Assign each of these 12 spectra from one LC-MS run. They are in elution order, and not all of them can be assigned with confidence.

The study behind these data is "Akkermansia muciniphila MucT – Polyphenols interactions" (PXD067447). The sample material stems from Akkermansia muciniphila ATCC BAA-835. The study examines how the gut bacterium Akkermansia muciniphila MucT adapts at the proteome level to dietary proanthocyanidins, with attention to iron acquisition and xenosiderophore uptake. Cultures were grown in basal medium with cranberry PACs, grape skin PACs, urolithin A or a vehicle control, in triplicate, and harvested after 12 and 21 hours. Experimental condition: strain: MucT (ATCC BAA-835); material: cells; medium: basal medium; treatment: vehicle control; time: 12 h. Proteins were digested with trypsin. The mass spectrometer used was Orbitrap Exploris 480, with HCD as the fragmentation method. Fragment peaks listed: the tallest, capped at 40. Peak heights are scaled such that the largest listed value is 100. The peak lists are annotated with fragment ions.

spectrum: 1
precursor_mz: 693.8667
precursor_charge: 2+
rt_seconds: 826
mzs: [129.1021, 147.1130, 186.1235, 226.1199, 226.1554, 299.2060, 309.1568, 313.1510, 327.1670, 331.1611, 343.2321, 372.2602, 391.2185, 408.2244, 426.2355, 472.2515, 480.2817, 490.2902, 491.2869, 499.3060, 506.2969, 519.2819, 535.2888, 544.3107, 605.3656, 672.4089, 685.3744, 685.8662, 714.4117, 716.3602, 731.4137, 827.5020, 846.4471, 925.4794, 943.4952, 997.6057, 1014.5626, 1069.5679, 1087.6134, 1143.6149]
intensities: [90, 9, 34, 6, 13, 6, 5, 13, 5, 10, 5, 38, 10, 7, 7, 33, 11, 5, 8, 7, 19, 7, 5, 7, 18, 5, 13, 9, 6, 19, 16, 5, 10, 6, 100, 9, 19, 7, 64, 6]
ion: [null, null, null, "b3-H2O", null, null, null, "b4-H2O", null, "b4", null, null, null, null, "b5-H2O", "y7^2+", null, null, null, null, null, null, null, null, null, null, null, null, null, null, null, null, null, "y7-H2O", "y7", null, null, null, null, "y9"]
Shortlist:
- AATSLVKQYYSR	very likely
Molecular formula: C62H99N17O19 | Intensity explained: 27% | Organism: Akkermansia muciniphila
Probably co-isolated: IGKPYIQVDPKK [z=2] - y1 147.1130, b3 299.2060, y3 372.2602, b6 672.4089, y6 714.4117, y7 827.5020, b9 1014.5626, y9 1087.6134

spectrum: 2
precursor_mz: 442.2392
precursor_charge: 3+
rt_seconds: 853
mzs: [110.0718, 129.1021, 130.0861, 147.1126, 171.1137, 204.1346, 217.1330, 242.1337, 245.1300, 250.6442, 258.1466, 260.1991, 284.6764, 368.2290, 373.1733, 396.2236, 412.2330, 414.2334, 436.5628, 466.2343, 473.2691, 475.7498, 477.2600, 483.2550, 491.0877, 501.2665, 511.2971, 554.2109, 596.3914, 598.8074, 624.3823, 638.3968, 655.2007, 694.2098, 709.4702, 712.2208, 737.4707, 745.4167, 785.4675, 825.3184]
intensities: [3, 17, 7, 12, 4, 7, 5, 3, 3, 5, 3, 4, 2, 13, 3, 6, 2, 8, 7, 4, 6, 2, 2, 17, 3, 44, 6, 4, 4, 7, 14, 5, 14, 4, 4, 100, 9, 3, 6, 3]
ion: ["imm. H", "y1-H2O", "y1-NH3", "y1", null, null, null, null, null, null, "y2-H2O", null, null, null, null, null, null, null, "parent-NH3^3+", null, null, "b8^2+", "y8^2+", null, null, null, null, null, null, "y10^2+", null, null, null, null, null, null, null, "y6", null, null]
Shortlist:
- KGWAHLQEVEK	very likely
Molecular formula: C60H93N17O17 | Intensity explained: 17% | Organism: Akkermansia muciniphila

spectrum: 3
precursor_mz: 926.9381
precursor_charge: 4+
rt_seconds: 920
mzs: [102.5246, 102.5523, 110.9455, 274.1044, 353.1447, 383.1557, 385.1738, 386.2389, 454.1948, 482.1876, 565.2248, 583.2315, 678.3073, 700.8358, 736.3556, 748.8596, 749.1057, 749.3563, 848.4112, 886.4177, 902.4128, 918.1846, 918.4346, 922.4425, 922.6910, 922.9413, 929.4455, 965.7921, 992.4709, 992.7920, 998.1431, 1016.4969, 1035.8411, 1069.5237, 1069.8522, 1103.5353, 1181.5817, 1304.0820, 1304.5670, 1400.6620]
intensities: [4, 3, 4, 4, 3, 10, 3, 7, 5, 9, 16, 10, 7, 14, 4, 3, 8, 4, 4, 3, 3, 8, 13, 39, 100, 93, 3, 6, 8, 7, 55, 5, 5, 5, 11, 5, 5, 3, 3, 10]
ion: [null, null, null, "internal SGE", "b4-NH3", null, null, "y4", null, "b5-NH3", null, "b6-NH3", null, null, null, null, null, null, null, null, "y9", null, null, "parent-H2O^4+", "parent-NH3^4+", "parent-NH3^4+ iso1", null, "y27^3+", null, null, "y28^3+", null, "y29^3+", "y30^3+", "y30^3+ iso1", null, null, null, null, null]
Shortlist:
- QPSGETLPPAEDETRFAPKENGGEHKDENSAPAAK	toss-up

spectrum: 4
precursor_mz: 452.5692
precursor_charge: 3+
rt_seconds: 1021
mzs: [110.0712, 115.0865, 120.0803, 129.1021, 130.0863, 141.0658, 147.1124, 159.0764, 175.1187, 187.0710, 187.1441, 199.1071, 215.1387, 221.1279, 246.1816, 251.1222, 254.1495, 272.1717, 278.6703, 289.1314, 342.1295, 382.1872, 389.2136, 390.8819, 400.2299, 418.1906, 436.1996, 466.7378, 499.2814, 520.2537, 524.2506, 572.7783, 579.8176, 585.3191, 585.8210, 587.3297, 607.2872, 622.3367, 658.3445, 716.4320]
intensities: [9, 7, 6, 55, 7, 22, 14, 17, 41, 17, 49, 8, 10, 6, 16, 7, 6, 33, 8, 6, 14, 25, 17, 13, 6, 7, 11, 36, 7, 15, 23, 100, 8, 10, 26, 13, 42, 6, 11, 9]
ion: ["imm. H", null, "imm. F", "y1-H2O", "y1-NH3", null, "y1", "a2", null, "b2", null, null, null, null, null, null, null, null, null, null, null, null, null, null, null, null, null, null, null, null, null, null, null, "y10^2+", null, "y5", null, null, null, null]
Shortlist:
- ADPEDIKGVHFK	very likely
Molecular formula: C61H94N16O19 | Intensity explained: 20% | Organism: Akkermansia muciniphila

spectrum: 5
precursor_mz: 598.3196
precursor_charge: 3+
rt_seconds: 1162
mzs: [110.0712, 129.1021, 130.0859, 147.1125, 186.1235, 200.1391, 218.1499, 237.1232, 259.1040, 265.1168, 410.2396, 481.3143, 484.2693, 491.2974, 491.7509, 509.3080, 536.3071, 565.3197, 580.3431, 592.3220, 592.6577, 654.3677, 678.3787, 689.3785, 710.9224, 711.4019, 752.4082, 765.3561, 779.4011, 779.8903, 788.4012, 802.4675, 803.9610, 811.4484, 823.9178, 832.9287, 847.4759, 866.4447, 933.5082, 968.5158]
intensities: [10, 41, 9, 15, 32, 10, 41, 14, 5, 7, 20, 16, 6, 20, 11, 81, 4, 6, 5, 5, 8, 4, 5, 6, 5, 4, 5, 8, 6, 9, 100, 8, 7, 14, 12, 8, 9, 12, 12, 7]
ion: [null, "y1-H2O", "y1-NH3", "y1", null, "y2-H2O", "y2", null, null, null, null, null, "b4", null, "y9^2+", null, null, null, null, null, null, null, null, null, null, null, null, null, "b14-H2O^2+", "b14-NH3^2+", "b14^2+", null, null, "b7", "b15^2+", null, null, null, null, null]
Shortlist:
- RPVMLVDSSGRVYDAK	very likely
Molecular formula: C77H129N23O24S | Intensity explained: 45% | Organism: Akkermansia muciniphila

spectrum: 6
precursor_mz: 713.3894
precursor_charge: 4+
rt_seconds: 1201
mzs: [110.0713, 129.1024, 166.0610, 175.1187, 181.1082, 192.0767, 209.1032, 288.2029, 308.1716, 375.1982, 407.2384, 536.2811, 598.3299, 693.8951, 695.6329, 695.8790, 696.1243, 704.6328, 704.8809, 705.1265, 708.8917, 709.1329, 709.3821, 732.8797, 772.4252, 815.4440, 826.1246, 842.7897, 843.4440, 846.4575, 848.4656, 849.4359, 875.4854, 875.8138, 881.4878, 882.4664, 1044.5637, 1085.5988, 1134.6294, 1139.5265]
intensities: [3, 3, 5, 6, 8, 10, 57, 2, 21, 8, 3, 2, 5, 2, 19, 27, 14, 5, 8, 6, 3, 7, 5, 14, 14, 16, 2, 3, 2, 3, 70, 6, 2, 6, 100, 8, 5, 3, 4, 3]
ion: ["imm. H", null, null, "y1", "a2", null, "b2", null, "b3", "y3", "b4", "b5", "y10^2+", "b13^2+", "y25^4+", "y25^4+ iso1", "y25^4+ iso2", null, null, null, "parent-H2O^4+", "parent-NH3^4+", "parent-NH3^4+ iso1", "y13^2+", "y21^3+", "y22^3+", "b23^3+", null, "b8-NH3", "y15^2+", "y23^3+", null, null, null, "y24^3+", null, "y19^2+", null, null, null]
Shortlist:
- AHVVEARPGLEVKPGDRVHLSIDAER	very likely
Molecular formula: C123H204N40O38 | Intensity explained: 85% | Organism: Akkermansia muciniphila

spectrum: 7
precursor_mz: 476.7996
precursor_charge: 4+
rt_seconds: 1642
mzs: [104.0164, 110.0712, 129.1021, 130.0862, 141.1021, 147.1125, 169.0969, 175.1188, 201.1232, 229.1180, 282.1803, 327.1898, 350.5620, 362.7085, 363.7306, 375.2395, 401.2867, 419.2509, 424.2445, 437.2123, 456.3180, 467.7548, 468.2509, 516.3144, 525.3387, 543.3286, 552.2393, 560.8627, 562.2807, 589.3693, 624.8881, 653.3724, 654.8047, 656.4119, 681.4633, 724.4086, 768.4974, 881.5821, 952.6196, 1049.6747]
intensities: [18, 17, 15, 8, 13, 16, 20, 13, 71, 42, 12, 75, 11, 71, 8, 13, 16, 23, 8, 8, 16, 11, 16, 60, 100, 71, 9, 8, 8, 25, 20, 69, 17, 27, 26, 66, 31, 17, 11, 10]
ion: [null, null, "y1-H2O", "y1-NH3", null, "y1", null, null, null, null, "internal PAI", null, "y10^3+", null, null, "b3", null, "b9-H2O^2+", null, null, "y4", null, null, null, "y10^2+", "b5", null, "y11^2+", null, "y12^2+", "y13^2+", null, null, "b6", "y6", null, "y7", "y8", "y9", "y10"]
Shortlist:
- KVFPAIAGAPALSPKPLVK	near certain
Molecular formula: C92H154N22O21 | Intensity explained: 42% | Organism: Akkermansia muciniphila
Probably co-isolated: DLAHDILR [z=2] - y1 175.1188, b2 229.1180, y3 401.2867, b4 437.2123, y4 516.3144, b5 552.2393, y5 653.3724, y6 724.4086

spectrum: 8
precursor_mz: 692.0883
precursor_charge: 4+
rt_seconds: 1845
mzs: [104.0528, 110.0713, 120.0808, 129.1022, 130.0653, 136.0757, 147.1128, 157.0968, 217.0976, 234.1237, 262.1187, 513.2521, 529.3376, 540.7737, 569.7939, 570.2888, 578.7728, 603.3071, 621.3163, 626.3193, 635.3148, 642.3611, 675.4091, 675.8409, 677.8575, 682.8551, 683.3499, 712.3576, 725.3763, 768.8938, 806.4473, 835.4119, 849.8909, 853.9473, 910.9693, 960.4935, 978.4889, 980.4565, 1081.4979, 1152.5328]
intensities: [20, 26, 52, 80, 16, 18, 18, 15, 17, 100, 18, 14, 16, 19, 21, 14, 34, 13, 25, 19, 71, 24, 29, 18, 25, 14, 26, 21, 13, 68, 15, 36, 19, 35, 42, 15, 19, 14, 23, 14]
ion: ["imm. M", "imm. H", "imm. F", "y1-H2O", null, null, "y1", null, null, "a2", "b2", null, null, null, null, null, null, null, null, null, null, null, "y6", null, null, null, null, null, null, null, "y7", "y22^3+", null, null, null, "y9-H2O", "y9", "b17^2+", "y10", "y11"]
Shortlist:
- NFPADHKWNKLDFACGDMNTSIIK	very likely
Molecular formula: C123H185N33O36S2 | Intensity explained: 44% | Organism: Akkermansia muciniphila

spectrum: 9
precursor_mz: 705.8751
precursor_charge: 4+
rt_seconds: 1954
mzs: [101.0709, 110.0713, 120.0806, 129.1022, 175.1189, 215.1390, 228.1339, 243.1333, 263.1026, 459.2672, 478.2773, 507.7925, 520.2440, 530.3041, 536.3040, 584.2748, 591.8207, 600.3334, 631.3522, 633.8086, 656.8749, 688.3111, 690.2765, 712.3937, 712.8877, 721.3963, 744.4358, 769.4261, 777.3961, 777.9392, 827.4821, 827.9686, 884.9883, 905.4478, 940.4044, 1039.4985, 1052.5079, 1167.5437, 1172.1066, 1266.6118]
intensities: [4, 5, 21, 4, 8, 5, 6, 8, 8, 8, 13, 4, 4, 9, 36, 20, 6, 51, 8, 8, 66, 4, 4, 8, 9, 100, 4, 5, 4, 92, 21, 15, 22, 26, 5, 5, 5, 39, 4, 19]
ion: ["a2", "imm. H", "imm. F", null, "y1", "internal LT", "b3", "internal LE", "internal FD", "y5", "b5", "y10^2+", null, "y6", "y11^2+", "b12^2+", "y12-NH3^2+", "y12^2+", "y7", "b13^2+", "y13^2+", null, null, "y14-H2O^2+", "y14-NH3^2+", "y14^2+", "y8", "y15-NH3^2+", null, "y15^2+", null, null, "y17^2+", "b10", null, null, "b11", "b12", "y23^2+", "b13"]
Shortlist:
- GAVIHPSGGEFDVLEIQGNRLTAGAGVR	near certain
Molecular formula: C122H198N38O39 | Intensity explained: 90% | Organism: Akkermansia muciniphila

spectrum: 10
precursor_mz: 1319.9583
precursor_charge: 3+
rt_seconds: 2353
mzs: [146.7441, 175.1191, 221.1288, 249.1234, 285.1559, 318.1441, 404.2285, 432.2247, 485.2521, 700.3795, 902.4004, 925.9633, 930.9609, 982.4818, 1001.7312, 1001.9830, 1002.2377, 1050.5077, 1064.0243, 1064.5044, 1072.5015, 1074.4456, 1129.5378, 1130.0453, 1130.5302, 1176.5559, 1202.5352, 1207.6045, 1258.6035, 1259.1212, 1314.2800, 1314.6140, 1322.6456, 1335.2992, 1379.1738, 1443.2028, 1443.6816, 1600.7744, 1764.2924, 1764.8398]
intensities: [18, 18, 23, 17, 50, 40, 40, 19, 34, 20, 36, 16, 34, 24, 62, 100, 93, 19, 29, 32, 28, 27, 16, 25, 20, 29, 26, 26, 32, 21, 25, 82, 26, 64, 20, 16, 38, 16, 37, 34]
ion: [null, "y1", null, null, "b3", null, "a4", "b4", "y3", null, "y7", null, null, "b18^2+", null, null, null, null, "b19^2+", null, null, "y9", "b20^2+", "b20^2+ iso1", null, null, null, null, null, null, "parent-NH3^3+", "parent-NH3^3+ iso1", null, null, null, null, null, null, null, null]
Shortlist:
- LGNFPDDITADRVVAQHNYMSGLGALQGDTSNDYFR	very likely
Molecular formula: C171H257N49O58S | Intensity explained: 32% | Organism: Akkermansia muciniphila

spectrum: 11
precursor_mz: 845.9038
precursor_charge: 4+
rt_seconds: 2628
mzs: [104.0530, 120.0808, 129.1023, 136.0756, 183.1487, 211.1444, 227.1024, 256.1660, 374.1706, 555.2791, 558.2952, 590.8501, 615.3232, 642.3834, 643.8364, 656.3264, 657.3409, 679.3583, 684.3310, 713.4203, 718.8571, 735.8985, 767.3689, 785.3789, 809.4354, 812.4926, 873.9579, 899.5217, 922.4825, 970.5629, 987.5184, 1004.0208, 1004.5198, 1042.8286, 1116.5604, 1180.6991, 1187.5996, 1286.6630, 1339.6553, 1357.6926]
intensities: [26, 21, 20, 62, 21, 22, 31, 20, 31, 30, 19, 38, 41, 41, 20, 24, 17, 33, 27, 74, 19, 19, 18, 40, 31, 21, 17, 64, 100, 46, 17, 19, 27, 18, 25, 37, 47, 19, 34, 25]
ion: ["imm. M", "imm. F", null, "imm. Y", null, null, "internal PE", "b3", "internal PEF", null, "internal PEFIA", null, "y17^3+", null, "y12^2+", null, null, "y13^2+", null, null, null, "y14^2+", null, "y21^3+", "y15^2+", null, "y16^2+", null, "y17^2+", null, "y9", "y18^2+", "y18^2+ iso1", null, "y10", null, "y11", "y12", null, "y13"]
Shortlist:
- AAIAGETHEFESMYPEFIAVAEEEGQKAAVR	very likely
Molecular formula: C149H226N38O50S | Intensity explained: 55% | Organism: Akkermansia muciniphila

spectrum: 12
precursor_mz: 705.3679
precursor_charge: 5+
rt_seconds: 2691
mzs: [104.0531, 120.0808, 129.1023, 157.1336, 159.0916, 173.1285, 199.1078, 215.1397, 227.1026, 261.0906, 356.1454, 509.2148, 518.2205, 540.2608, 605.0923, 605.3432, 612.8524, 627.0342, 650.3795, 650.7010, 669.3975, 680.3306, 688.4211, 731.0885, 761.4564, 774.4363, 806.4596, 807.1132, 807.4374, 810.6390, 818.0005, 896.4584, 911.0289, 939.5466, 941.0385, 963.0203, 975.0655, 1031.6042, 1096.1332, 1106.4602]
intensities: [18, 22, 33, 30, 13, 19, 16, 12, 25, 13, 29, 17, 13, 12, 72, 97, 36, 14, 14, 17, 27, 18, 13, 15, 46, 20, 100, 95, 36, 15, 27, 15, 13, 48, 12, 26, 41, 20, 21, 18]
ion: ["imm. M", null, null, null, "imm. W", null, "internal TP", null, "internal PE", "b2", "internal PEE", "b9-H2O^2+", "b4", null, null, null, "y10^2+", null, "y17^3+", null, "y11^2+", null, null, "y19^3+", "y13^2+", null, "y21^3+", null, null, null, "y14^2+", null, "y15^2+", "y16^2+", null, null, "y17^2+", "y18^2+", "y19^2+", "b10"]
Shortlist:
- MEEKEETASAPEELAGWLLALGKTPHRLYPR	very likely
Molecular formula: C157H248N42O48S | Intensity explained: 50% | Organism: Akkermansia muciniphila